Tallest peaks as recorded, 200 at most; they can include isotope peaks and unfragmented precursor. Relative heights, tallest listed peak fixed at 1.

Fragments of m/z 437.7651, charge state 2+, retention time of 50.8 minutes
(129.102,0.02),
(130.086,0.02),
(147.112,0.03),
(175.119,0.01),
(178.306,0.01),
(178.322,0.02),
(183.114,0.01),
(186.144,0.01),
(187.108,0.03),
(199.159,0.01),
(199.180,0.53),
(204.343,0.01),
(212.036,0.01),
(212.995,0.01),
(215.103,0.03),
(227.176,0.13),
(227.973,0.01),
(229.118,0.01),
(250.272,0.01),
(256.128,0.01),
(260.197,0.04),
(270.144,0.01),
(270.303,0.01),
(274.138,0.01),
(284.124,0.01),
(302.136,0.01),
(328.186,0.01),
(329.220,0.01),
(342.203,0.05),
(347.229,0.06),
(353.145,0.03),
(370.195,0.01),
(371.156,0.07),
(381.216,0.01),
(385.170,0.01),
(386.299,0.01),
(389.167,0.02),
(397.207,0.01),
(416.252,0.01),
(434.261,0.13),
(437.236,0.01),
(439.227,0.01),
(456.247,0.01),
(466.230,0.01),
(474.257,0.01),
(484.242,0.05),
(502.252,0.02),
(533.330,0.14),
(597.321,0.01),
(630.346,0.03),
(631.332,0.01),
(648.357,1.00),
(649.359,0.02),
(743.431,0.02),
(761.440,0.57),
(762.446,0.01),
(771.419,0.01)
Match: ILDVSSLK (0.90); ILDVSSIK (0.05)
The I/L forms fit the peaks equally well.
Modified residues: none | Calculated mass: 873.5171 Da | Precursor mass error: -1.7 ppm | Measured neutral mass: 873.516 Da
Fragment ions under the best match: 129.10: y1-H2O; 130.09: y1-NH3; 147.11: y1; 187.11: internal-VS; 199.18: a2; 215.10: internal-DV; 227.18: b2; 229.12: internal-LD; 256.13: internal-VSS-H2O; 260.20: y2; 274.14: internal-VSS; 284.12: internal-DVS-H2O; 302.14: internal-DVS; 328.19: internal-LDV; 329.22: y3-H2O; 342.20: b3; 347.23: y3; 389.17: internal-DVSS; 416.25: y4-H2O; 434.26: y4; 533.33: y5; 597.32: b6-H2O; 630.35: y6-H2O; 631.33: y6-NH3; 648.36: y6; 649.36: y6 iso1; 743.43: y7-H2O; 761.44: y7; 762.45: y7 iso1

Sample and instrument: Species listed for the study: Yarrowia lipolytica and Rhodotorula toruloides. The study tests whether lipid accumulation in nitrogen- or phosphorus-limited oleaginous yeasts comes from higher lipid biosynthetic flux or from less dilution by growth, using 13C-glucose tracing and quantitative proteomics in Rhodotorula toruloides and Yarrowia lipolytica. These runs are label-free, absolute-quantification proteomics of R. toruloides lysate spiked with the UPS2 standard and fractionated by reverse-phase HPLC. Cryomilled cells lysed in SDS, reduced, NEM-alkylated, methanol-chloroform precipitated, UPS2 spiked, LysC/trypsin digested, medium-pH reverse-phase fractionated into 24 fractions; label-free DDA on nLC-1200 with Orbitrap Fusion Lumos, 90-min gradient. Sample details: strain: IFO0880; material: cells; method: label-free data-dependent acquisition, Orbitrap Fusion Lumos. Proteins were digested with trypsin. Ions fragmented via HCD.